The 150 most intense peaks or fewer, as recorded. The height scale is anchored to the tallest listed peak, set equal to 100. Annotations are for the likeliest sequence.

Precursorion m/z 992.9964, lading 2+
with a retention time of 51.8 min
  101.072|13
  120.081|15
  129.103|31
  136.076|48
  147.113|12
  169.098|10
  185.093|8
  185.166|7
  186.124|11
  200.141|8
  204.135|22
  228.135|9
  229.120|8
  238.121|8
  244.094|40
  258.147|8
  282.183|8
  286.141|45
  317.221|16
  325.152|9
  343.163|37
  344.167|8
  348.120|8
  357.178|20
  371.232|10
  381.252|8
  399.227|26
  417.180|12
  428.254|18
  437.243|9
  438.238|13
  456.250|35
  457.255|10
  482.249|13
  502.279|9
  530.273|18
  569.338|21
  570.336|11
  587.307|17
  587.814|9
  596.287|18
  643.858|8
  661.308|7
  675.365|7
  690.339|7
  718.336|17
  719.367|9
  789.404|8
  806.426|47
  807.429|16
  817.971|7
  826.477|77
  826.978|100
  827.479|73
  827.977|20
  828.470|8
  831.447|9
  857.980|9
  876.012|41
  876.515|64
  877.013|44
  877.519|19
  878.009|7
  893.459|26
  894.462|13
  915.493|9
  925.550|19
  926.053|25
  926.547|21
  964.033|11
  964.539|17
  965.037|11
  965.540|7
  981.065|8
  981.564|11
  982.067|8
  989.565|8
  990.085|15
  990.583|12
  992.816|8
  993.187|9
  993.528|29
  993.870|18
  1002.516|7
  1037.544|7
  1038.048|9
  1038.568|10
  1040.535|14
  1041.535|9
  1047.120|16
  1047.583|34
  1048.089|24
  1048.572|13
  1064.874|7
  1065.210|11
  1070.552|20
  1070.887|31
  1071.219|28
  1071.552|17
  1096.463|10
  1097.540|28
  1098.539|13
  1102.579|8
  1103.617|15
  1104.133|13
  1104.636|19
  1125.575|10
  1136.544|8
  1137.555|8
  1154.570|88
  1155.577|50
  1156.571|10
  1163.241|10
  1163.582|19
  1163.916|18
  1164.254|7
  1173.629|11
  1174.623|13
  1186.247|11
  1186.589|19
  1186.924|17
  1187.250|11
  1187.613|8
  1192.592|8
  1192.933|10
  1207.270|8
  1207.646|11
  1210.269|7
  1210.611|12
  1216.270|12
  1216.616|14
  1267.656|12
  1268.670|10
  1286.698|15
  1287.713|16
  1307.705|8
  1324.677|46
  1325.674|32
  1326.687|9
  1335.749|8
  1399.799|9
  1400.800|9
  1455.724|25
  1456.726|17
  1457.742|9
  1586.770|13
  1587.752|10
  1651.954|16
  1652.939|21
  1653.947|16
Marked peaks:
| m/z | ion |
|---|---|
| 147.113 | y1 +K |
| 482.249 | y4 +GFM |
| 596.287 | y5 +N |
| 806.426 | y7 +PL |
| 893.459 | y8 +S |
| 1040.535 | y9 +F |
| 1097.540 | y10 +G |
| 1154.570 | y11 +G |
| 1267.656 | y12 +I |
| 1324.677 | y13 +G |
| 1455.724 | y14 +M |
| 1586.770 | y15 +M |
| 286.141 | b3 +GDL |
| 399.227 | b4 +I |
| 530.273 | b5 +M |
| 661.308 | b6 +M |
| 718.336 | b7 +G |
| 129.103 | y1-H2O |
| 789.404 | y7-NH3 |
| 1136.544 | y11-H2O |
| 1137.555 | y11-NH3 |
| 719.367 | y14-H2O^2 |
| 258.147 | a3 |
| 371.232 | a4 |
| 690.339 | a7 |
| 228.135 | internal-GIG |
| 120.081 | immonium F |
| 807.429 | y7+i |
| 894.462 | y8+i |
| 1041.535 | y9+i |
| 1098.539 | y10+i |
| 1155.577 | y11+i |
| 1156.571 | y11+2i |
| 1268.670 | y12+i |
| 1325.674 | y13+i |
| 1326.687 | y13+2i |
| 1456.726 | y14+i |
Peptide candidates:
#1 GDLIMMGIGGFSPLNGFMK, probability 99%
Modified residues: none | Formula: C89H141N21O24S3 | Mass error: +8.2 ppm | Explained intensity: 29% | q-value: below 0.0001 | Taxon: Nitratidesulfovibrio vulgaris | Precursor neutral mass: 1983.978 Da | Order not fixed by the main ion series: G1-L3, P13-L14, G16-M18

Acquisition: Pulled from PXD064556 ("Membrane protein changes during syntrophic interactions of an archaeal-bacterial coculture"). The study's record names Nitratidesulfovibrio vulgaris str. Hildenborough and Methanococcus maripaludis S2. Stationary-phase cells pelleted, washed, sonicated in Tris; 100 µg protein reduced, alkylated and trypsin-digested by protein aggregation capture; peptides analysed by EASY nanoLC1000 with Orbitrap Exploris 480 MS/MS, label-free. The sample: material: whole cells; medium: CCMA medium, anaerobic, 37 °C; time: stationary phase. Digestion of the proteins employed trypsin. Note that the data were acquired on Orbitrap Exploris 480 with HCD fragmentation.